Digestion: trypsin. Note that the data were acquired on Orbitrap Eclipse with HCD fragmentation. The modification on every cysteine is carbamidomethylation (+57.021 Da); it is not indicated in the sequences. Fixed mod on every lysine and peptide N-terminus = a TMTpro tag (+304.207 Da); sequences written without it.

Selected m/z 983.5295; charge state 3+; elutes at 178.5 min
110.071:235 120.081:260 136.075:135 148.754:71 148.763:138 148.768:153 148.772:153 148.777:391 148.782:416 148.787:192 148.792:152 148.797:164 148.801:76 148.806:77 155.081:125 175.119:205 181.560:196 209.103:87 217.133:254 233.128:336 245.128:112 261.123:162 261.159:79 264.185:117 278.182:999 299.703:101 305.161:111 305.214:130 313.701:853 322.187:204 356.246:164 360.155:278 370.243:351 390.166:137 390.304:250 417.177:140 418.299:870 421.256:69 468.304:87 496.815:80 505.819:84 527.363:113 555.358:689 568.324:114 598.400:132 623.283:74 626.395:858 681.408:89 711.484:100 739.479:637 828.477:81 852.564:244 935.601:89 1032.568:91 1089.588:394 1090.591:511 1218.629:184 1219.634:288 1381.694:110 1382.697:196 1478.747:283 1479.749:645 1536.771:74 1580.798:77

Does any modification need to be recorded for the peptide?
No modifications to list.

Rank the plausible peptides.
IHALITGPFDTPYEGGFFLFVFR
Certainty: 99%
Other possibilities: none in contention

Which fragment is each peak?
y1 +R (175.119), y2 +F (322.187), y3 +V (421.256), y4 +F (568.324), y5 +L (681.408), y6 +F (828.477), y8 +GF (1032.568), y9 +G (1089.588), y10 +E (1218.629), y11 +Y (1381.694), y12 +P (1478.747), b1 +I (418.299), b2 +H (555.358), b2^2 (278.182), b3 +A (626.395), b3^2 (313.701), b4 +L (739.479), b4^2 (370.243), b5 +I (852.564), b7^2 +TG (505.819), y2-NH3 (305.161), b6-H2O (935.601), b6-H2O^2 (468.304), b7-H2O^2 (496.815), a1 (390.304), a2 (527.363), a3 (598.400), a4 (711.484), internal GP (155.081), internal HA (209.103), internal PF-CO (217.133), internal PY-CO (233.128), internal PF (245.128), internal PY (261.123), internal FL (261.159), internal PFD (360.155), internal PYE (390.166), internal GPFD (417.177), immonium H (110.071), immonium F (120.081), immonium Y (136.075), intact tag (305.214), y9 13C (1090.591)

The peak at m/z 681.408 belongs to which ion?
Peak at m/z 681.408, assigned y5: the last 5 residues (LFVFR), charge 1+.